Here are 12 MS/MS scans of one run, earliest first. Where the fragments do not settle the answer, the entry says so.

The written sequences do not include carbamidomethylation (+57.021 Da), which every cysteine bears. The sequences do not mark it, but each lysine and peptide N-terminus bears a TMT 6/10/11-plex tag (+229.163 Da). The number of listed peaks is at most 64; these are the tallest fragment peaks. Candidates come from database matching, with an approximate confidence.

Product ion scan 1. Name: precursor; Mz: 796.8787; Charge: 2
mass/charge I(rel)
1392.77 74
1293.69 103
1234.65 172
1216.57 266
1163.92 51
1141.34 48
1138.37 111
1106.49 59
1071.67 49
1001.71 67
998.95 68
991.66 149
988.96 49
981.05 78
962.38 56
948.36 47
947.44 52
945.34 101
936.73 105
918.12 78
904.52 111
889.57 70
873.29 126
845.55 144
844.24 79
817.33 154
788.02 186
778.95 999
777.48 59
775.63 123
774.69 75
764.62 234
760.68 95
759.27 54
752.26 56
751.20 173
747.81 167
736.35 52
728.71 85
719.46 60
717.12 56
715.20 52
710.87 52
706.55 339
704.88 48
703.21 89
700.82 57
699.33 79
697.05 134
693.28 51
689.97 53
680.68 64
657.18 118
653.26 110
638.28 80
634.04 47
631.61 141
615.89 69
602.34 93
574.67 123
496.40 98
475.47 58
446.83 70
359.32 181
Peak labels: none made
Proposed sequence: no confident match

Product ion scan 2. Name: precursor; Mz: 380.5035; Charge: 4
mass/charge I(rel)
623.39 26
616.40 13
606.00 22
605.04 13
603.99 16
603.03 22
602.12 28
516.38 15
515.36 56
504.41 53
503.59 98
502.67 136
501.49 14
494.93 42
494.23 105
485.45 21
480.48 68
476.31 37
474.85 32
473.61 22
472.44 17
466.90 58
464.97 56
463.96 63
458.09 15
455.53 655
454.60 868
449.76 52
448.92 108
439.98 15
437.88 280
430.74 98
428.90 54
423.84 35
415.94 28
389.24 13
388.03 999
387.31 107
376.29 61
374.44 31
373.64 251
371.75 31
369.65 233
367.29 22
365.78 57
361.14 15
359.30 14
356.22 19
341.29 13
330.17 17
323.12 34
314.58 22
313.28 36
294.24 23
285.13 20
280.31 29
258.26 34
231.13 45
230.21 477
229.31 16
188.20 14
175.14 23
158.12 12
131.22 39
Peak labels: {"y4 2+": 373.64, "y6 2+": 466.90, "b3 2+": 387.31, "b4 2+": 437.88, "b5 2+": 494.23}
Proposed sequence: KGETLRK [75%]; alternatively something unlisted [25%]

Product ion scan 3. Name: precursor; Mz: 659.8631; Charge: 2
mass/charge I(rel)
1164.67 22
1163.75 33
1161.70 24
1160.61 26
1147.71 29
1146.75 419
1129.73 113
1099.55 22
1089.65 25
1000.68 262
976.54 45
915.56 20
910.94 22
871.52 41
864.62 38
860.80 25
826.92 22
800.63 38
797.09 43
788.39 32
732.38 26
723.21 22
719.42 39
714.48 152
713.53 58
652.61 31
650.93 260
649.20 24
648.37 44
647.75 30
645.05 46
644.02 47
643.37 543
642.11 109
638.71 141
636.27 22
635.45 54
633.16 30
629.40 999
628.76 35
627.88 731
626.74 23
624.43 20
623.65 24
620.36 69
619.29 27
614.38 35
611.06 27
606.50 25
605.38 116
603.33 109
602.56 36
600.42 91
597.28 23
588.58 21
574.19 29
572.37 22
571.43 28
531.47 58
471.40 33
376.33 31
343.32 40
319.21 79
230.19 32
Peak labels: none made
Proposed sequence: no confident match

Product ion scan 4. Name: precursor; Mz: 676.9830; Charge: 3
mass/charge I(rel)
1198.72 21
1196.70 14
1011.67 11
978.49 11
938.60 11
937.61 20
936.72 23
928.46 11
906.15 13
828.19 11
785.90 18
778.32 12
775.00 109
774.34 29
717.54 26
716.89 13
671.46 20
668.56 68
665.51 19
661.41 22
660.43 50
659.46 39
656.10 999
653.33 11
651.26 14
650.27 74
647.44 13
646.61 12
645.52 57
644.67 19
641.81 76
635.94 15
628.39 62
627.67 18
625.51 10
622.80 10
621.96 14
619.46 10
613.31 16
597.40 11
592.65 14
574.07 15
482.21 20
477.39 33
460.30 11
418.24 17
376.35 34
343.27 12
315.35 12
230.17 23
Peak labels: none made
Proposed sequence: unknown

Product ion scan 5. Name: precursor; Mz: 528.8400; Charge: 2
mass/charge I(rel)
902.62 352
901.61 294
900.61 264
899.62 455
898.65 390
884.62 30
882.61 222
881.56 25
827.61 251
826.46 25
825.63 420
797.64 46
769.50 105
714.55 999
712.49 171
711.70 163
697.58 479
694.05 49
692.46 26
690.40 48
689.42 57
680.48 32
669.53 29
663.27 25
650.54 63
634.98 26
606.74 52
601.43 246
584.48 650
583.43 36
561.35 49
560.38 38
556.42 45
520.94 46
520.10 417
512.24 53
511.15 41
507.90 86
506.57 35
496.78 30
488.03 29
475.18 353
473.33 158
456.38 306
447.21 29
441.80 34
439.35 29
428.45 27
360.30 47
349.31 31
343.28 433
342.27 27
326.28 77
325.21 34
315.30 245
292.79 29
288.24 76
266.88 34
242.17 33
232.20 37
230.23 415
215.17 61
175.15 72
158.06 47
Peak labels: {"y1": 175.15, "y2": 288.24, "y4": 473.33, "y5": 601.43, "y6": 714.55, "b1": 343.28, "b2": 456.38, "b3": 584.48, "b5": 769.50, "b6": 882.61, "a1": 315.30, "a2": 428.45, "a3": 556.42, "precursor-H2O 2+": 520.10}
Proposed sequence: ILQANIR [65%]; alternatively something unlisted [35%]

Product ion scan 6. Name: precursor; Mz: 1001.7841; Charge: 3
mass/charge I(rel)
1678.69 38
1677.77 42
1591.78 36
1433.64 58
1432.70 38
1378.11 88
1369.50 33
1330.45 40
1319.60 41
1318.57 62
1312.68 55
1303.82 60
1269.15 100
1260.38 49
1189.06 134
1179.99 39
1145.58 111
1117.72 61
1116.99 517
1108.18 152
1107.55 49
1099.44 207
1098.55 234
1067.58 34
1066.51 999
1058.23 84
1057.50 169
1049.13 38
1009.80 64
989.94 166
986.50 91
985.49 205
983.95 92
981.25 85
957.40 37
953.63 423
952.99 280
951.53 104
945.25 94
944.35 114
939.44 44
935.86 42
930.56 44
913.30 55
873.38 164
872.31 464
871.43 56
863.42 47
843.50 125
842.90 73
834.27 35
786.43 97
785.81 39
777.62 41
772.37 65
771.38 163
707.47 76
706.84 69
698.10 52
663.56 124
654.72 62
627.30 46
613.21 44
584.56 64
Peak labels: none made
Proposed sequence: none found

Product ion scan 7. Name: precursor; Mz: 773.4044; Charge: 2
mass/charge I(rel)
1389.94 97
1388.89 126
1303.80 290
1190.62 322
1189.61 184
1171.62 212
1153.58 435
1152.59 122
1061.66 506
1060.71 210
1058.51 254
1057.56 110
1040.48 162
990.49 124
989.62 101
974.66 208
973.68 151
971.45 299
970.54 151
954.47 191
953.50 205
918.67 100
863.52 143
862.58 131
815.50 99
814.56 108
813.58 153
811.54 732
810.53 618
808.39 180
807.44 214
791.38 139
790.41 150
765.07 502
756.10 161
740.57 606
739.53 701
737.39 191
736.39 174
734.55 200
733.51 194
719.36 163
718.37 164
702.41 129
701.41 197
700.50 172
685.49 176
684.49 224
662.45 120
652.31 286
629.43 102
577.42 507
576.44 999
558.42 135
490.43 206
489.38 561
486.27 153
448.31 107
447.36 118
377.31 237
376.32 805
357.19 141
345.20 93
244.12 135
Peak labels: none made
Proposed sequence: no peptide assigned

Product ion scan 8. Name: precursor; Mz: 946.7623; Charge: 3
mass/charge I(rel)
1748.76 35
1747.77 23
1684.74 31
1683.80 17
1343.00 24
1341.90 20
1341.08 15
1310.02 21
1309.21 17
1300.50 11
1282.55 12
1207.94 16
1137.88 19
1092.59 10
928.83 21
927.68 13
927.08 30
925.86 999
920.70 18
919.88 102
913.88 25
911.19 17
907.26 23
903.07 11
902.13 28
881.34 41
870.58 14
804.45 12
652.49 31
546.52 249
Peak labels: none made
Proposed sequence: unidentified

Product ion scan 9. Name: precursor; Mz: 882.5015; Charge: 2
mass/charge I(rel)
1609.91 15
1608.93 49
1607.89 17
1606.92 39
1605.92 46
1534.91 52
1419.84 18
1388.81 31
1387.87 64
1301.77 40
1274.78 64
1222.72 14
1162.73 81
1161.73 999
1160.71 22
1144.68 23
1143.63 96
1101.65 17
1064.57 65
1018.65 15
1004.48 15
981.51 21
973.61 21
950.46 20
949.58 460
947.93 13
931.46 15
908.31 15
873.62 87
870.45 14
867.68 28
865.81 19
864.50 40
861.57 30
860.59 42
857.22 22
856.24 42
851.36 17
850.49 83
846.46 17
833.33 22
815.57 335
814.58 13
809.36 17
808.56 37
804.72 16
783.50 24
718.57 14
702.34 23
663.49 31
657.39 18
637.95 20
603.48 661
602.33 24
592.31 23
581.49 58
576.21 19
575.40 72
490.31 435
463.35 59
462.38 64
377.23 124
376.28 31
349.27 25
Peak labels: none made
Proposed sequence: no reliable match

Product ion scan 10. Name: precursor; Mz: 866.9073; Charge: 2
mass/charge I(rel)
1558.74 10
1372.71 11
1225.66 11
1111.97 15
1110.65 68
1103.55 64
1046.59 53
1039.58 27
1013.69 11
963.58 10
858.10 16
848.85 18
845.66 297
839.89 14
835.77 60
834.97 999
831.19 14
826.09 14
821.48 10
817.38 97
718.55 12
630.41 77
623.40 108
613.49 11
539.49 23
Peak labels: {"y5": 630.41, "y9": 1110.65, "b3": 623.40, "b7": 1103.55, "b11": 1558.74}
Proposed sequence: MFDM[+15.9949]GFEPQVMR [90%]
Elemental formula: C73[13C]4H118N17[15N]O21S3
Taxon: Homo sapiens

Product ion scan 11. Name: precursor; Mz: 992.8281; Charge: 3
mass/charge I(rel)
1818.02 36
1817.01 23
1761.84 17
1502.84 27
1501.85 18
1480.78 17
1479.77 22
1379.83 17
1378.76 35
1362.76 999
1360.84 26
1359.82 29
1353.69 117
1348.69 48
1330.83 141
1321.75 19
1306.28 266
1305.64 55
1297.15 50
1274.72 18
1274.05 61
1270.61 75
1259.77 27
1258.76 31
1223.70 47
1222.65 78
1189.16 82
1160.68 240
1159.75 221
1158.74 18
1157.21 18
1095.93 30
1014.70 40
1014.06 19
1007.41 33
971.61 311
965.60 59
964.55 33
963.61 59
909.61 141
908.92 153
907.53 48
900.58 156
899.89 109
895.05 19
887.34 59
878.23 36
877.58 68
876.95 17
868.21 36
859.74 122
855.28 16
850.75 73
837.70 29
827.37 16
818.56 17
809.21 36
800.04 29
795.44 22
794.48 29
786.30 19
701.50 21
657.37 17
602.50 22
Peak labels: none made
Proposed sequence: no peptide assigned

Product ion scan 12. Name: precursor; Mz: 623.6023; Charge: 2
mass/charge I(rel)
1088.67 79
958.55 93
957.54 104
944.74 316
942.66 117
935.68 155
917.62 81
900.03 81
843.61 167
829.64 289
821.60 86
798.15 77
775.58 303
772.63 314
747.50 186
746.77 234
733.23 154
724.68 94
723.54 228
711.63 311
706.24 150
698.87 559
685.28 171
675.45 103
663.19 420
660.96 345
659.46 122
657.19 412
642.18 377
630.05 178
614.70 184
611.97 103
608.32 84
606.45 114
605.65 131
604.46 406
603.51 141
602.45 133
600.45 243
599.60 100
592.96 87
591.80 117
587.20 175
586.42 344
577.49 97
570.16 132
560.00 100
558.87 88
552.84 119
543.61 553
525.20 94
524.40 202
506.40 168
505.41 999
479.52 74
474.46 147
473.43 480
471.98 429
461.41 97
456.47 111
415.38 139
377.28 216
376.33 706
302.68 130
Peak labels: none made
Proposed sequence: none found

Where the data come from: Taxon: Homo sapiens. Sample details: run type: fraction series; strain: Jurkat; material: cells; health: T-cell acute lymphoblastic leukemia cell line; time: 4 hours; tmt channels: vehicle (DMSO) x3, ALV1 1 µM, ALV2 1 µM; fraction: 19. Digestion: trypsin. Mass spectrometer Orbitrap Fusion Lumos, fragmentation CID. Expect fragment mass errors of up to 0.5 m/z.